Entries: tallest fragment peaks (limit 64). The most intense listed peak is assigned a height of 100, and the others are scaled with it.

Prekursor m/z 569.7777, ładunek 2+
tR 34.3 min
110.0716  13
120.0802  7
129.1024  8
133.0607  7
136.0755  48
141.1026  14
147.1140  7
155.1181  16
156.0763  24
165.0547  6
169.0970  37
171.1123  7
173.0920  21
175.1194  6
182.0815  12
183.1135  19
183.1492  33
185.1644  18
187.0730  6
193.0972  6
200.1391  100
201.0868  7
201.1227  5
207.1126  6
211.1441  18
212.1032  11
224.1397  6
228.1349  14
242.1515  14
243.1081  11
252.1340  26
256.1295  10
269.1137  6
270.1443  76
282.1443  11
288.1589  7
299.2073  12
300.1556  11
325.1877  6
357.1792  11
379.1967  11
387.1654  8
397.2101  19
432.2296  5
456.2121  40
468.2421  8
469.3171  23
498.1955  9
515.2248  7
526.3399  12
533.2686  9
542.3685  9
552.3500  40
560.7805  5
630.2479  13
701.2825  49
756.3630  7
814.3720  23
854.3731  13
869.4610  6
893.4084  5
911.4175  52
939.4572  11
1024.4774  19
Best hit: NLPLADQGSSH
Confidence: secure
Modified residues: none
Calculated mass: 1137.5415 Da
Mass error: -0.5 ppm
Explained intensity: 38%
Taxon: Homo sapiens
Termini: one end was not made by the enzyme
Order not fixed by the main ion series: N1-L2, G8-S9
Ion assignments: a2 200.14 | y9 911.42 | y7 701.28 | y9(2+) 456.21 | y1 156.08 | y8 814.37 | PLAD internal 397.21 | b2 228.13 | y6 630.25 | Imm-H 110.07 | LAD internal 300.16 | y2 243.11 | y5-NH3 498.20 | y4 387.17 | y5 515.22 | b3 325.19 | y9-H2O 893.41 | prec-H2O(2+) 560.78

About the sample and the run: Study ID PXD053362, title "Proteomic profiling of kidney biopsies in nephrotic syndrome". The sample material stems from Homo sapiens. Kidney biopsies from children and adults with idiopathic nephrotic syndrome, classified as minimal change disease or focal segmental glomerulosclerosis across three age groups, were laser-microdissected into glomeruli and tubulointerstitium and analysed by label-free proteomics. The aim was to find proteomic patterns related to histological pattern and age. Sample details: material: laser-microdissected kidney biopsy tissue (FFPE); clinical group: idiopathic nephrotic syndrome. Cleaved with trypsin. MS/MS on Orbitrap Exploris 480, fragmentation by HCD.